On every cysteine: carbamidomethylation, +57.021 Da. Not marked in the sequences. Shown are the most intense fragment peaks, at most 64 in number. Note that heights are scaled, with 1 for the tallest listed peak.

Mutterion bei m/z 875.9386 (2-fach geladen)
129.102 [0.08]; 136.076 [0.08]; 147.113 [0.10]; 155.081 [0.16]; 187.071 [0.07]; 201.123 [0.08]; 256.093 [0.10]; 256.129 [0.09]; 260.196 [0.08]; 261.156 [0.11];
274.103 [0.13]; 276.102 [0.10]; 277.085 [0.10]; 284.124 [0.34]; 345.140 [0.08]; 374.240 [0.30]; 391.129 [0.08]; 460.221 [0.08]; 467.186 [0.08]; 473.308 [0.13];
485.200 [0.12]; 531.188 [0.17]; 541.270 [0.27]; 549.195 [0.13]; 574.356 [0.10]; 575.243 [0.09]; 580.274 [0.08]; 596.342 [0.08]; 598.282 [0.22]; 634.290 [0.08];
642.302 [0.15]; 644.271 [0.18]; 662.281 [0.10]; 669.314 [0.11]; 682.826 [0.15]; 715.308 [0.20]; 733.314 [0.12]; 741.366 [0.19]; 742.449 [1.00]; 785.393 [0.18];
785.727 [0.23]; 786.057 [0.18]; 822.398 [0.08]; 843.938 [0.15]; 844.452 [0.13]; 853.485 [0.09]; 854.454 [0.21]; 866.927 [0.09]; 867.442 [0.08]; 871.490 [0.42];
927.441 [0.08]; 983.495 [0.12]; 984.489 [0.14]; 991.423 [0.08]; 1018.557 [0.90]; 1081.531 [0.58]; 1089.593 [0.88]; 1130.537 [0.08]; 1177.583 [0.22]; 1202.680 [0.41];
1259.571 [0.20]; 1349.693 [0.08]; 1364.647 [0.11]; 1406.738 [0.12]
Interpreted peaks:
y1-H2O 129.102
y1 147.113
internal DA 187.071
internal TV 201.123
b3-H2O 256.093
y2 260.196
b3 274.103
internal AGM[Oxidation] 276.102
b4 345.140
y3 374.240
internal DAGM[Oxidation] 391.129
y4 473.308
b6-CH4SO 485.200
b6-H2O 531.188
b6 549.195
y5 574.356
internal PATVNI 596.342
b7-CH4SO 598.282
a7 634.290
b7-H2O 644.271
b7 662.281
b8-H2O 715.308
b8 733.314
y7 742.449
precursor-CH4SO(2+) 843.938
y8-H2O 853.485
y8-NH3 854.454
precursor-H2O(2+) 866.927
y8 871.490
b10-H2O 991.423
y9 1018.557
y10 1089.593
y11 1202.680
y13 1406.738
Best candidate: GTDAGM[Oxidation]LAFEPATVNIK (99%)
PTMs: oxidation on M6 | Calculated mass: 1749.8607 Da | Precursor mass error: +1.1 ppm | Matched intensity: 61% | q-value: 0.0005 | Termini: one end was not made by the enzyme

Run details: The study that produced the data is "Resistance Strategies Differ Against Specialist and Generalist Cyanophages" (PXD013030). Proteins were cut into peptides with trypsin. Instrument used: Q Exactive. Fragmentation used: HCD.